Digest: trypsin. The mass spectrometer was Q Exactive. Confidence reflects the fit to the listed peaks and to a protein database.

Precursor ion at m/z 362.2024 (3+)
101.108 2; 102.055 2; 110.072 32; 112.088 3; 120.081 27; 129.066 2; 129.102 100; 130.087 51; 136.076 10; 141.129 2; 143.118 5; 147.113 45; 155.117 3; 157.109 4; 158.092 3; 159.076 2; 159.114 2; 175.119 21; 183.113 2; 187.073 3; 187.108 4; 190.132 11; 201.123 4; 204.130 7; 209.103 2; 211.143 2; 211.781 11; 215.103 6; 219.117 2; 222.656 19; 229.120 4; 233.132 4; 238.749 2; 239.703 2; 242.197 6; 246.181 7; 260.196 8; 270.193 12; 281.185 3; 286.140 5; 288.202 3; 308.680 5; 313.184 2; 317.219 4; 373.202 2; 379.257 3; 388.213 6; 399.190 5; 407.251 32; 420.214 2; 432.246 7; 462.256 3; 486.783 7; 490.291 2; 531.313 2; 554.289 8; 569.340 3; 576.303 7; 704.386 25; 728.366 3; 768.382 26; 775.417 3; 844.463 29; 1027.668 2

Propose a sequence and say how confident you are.
RIHM[Oxidation]VDAVK, very strong

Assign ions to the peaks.
  147.113 y1
  246.181 y2
  317.219 y3
  159.114 y3++
  432.246 y4
  531.313 y5
  270.193 b2
  407.251 b3
  204.130 b3++
  554.289 b4
  768.382 b6
  420.214 b7++
  129.102 y1-H2O
  130.087 y1-NH3
  490.291 b4-CH4SO
  704.386 b6-CH4SO
  775.417 b7-CH4SO
  242.197 a2
  379.257 a3
  286.140 int VDA
  101.108 imm K
  110.072 imm H
  112.088 imm R-NH3